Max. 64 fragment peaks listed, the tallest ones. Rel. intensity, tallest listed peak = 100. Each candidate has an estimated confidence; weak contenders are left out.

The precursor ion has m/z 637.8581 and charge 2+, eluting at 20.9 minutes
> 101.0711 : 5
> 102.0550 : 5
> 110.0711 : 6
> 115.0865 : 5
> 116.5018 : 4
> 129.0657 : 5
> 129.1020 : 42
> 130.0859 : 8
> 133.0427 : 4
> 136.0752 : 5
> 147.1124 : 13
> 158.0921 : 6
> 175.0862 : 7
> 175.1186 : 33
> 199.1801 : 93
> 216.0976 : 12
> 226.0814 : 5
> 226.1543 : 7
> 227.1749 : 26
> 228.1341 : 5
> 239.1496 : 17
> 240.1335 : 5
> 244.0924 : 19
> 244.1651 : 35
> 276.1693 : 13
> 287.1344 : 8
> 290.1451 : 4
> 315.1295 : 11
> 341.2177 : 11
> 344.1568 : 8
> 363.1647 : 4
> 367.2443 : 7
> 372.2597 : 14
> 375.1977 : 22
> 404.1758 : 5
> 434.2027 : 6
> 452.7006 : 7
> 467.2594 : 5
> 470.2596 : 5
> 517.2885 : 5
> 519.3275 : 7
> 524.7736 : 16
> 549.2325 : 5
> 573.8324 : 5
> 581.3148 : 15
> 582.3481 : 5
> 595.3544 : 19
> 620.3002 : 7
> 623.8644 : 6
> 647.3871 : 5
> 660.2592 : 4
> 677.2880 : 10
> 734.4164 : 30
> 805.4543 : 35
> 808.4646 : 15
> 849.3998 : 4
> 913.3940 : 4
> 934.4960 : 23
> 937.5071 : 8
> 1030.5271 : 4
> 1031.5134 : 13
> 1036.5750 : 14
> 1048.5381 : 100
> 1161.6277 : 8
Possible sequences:
- IINEASQFKPK: 0.99
Chemical formula: C58H95N15O17 | Precursor error: -1.1 ppm | Explained intensity: 69% | Protein: Cardiomyopathy-associated protein 5 (CMYA5, Q8N3K9) | Species: Homo sapiens | Observed mass: 1273.702 Da | Residues the ladder does not order: none
Fragment assignments:
147.1124: y1
244.1651: y2
372.2597: y3
519.3275: y4
647.3871: y5
734.4164: y6
805.4543: y7
934.4960: y8
1048.5381: y9
524.7736: y9^2+
1161.6277: y10
581.3148: y10^2+
227.1749: b2
341.2177: b3
470.2596: b4
129.1020: y1-18
130.0859: y1-17
226.1543: y2-18
1030.5271: y9-18
1031.5134: y9-17
199.1801: a2
216.0976: internal SQ
226.0814: internal NE-18
228.1341: internal IN
244.0924: internal NE
276.1693: internal FK
287.1344: internal ASQ
315.1295: internal NEA
363.1647: internal SQF
434.2027: internal ASQF
101.0711: Imm-Q
102.0550: Imm-E

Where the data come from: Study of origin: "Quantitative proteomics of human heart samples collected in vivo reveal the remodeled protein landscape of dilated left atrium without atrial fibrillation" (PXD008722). The sample comes from Homo sapiens. Sample conditions: material: right atrium biopsy; clinical group: mitral valve regurgitation; fraction: 11. Proteins were cut into peptides with trypsin. The spectra come from Q Exactive, and fragmentation was by HCD.